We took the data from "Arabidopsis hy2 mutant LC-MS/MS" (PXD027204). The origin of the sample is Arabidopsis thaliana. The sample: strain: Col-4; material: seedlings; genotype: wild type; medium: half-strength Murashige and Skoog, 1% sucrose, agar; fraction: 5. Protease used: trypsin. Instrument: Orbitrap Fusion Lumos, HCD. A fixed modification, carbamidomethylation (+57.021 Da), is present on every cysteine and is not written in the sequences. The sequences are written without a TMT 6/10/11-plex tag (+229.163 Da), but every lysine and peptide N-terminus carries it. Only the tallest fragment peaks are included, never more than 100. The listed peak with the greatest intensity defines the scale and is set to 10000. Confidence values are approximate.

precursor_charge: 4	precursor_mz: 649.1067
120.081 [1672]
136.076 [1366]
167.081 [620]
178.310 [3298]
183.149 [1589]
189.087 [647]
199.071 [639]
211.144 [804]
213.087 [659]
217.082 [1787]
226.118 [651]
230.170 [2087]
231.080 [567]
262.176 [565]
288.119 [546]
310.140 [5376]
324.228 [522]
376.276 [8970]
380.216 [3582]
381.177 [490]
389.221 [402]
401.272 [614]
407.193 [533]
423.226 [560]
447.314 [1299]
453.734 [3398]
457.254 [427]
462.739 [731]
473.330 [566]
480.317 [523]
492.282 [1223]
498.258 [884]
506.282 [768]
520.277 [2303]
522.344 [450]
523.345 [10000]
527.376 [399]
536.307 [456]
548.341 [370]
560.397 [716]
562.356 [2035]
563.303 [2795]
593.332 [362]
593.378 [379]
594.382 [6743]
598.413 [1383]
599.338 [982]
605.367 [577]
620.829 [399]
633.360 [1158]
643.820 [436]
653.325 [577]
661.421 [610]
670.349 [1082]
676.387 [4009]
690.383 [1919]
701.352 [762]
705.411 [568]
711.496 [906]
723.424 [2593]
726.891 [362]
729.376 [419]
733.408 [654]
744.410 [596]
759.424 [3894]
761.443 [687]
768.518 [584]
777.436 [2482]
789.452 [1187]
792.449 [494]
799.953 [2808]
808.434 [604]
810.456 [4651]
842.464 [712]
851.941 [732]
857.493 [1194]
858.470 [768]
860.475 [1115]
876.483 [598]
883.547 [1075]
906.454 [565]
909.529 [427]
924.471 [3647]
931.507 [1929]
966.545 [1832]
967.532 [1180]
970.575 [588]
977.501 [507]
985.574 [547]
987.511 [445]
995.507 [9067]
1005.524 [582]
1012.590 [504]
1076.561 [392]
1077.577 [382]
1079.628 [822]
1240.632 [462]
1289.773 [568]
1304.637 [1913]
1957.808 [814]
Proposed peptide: FEGITM(+15.99)APPDPILGVSEAFK (99%)
Modifications: oxidation on M6
Formula: C114[13C]8H191N23[15N]2O34S
Precursor error: +2.4 ppm
Explained intensity: 66%
Peak annotations: 120.081 imm F, 183.149 int(PI-CO), 189.087 int(SE-CO), 199.071 int(SE-H2O), 211.144 int(PI), 213.087 int(PD), 217.082 int(SE), 230.170 whole tag, 262.176 y2++, 288.119 int(SEA), 310.140 int(PPD), 324.228 int(PIL), 376.276 y1+, 381.177 int(APPD), 407.193 int(PPDP), 423.226 int(PDPI), 480.317 int(PILGV), 506.282 b2+, 520.277 int(PPDPI), 523.345 y2+, 536.307 int(PDPIL), 563.303 b3+, 593.332 int(PDPILG), 594.382 y3+, 633.360 int(PPDPIL), 676.387 b4+, 705.411 y4-H2O+, 723.424 y4+, 759.424 b5-H2O+, 777.436 b5+, 792.449 y5-H2O+, 799.953 y13++, 810.456 y5+, 860.475 b6-CH4SO+, 906.454 b6-H2O+, 909.529 y6+, 924.471 b6+, 931.507 b7-CH4SO+, 966.545 y7+, 977.501 b7-H2O+, 995.507 b7+, 1079.628 y8+, 1289.773 y10+, 1304.637 b10+